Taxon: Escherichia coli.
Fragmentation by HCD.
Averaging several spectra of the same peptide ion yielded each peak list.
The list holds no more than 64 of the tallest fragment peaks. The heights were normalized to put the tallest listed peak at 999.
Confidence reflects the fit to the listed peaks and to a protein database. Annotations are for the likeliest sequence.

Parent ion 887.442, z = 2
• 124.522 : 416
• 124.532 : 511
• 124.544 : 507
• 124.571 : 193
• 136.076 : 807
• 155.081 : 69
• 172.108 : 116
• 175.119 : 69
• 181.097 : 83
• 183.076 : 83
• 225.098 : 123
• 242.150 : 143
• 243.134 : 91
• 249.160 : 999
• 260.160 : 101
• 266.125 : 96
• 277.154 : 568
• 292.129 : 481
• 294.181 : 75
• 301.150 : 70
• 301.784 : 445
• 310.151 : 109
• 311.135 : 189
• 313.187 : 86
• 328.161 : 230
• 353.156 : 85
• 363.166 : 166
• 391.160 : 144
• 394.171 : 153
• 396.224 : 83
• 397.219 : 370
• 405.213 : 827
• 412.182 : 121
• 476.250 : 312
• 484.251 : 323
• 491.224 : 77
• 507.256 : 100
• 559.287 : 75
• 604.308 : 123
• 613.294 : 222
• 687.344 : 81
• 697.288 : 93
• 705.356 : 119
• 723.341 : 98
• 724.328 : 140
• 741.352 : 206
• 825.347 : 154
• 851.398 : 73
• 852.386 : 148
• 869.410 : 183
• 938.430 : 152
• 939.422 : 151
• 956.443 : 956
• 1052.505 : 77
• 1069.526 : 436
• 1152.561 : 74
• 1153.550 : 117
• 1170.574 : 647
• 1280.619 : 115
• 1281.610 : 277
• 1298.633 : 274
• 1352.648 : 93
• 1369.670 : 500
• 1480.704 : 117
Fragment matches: 260.160 y2 | 397.219 y3 | 484.251 y4 | 613.294 y5 | 741.352 y6 | 869.410 y7 | 956.443 y8 | 1069.526 y9 | 1170.574 y10 | 1298.633 y11 | 1369.670 y12 | 277.154 b2 | 405.213 b3 | 476.250 b4 | 604.308 b5 | 705.356 b6 | 242.150 y2-H2O | 243.134 y2-NH3 | 723.341 y6-H2O | 724.328 y6-NH3 | 851.398 y7-H2O | 852.386 y7-NH3 | 938.430 y8-H2O | 939.422 y8-NH3 | 1052.505 y9-NH3 | 1152.561 y10-H2O | 1153.550 y10-NH3 | 1280.619 y11-H2O | 1281.610 y11-NH3 | 1352.648 y12-NH3 | 1480.704 y13-NH3 | 687.344 b6-H2O | 249.160 a2 | 225.098 int SH | 266.125 int HQ | 292.129 int YQ | 301.150 int AQT | 328.161 int QAQ | 353.156 int SHQ | 363.166 int YQA | 491.224 int YQAQ | 136.076 imm(Y)
Best candidate: LYQAQTLSQQESHQL
Match probability: 0.99
Next best: nothing close
PTMs: none | Formula: C76H120N22O27 | Theoretical neutral mass: 1772.8693 Da | Intensity explained: 74% | Protein: Bifunctional protein TrpGD (trpGD, P00904) | Organism: Escherichia coli